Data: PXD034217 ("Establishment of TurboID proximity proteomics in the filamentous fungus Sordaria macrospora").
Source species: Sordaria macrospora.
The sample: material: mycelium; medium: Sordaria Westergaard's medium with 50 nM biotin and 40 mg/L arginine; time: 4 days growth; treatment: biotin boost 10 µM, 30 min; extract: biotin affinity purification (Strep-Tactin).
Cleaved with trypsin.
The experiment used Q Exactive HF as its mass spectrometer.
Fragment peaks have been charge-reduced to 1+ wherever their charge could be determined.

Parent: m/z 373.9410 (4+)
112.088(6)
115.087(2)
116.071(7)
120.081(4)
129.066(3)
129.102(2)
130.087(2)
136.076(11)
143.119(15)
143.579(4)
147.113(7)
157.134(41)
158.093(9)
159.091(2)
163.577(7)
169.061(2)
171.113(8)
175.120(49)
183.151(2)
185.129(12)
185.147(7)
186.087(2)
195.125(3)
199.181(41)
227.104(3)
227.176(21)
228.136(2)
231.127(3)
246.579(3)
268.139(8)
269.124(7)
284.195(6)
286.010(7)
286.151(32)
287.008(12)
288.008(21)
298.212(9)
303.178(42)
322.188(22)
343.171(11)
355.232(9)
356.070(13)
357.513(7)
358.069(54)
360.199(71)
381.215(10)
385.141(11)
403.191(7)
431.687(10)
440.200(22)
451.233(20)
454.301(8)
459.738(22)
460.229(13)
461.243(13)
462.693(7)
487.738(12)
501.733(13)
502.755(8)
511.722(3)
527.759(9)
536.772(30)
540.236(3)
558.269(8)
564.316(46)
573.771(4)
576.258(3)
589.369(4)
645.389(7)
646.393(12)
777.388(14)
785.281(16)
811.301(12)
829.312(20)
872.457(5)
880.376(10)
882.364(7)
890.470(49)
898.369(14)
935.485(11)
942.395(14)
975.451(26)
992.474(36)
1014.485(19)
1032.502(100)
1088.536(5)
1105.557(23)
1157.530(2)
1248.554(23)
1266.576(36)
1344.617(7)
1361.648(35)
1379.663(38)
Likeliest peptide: LLAVGPLSENTGQR and a calcium ion in place of two protons (+37.947 Da), position not fixed by the fragments
Confidence: good, 90%
Alternatives: -
Measured neutral mass: 1491.735 Da
Explained peaks: 1032.502 is b10; 360.199 is y3; 175.120 is y1; 303.178 is y2; 157.134 is internal LA-CO; 199.181 is a2; 1379.663 is y13; 1266.576 is y12; 1361.648 is y13-H2O; 286.151 is y2-NH3; 1248.554 is y12-H2O; 227.176 is b2; 829.312 is y7; 1014.485 is b10-H2O; 143.119 is internal AV-CO; 942.395 is y8; 461.243 is y4; 811.301 is y7-H2O; 185.129 is internal LA; 343.171 is y3-NH3; 158.093 is y1-NH3; 298.212 is b3; 558.269 is y5-NH3; 454.301 is b5; 171.113 is internal AV; 462.693 is y8-H2O^2; 112.088 is immonium R-NH3; 284.195 is internal LAV; 143.579 is y2-NH3^2; 231.127 is y4^2; 186.087 is internal GQ; 228.136 is internal AVG